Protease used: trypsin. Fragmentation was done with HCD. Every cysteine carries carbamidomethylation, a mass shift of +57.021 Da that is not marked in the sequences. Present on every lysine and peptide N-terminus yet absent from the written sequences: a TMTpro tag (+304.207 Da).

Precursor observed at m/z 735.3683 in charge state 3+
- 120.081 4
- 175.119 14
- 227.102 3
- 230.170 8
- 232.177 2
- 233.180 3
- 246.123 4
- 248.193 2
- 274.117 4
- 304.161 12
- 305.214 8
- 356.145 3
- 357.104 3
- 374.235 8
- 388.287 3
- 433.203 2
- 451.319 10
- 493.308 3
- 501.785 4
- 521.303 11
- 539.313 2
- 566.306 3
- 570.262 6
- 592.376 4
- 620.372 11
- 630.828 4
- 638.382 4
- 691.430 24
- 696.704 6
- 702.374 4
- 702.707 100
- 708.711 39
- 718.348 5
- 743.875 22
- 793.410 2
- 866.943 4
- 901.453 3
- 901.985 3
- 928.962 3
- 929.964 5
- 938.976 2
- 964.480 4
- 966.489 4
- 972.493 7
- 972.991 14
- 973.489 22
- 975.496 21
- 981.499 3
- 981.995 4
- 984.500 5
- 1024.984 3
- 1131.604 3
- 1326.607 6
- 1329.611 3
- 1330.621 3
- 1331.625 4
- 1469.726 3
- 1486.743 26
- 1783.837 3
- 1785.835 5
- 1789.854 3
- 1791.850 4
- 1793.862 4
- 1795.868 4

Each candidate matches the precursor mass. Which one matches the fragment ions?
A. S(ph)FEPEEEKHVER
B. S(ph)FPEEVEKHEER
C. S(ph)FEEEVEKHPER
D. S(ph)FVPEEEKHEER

Choose D, S(ph)FVPEEEKHEER.

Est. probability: 0.99
Identified fragments: 175.119 y1+, 304.161 y2+, 433.203 y3+, 570.262 y4+, 501.785 y5++, 1131.604 y6+, 566.306 y6++, 630.828 y7++, 1486.743 y9+, 743.875 y9++, 793.410 y10++, 866.943 y11++, 718.348 b3+, 1469.726 y9-NH3+, 521.303 b2-H3PO4+, 620.372 b3-H3PO4+, 901.985 b10-H3PO4++, 702.707 p-H3PO4+++, 227.102 internal PE, 356.145 internal PEE, 120.081 Imm-F, 305.214 whole tag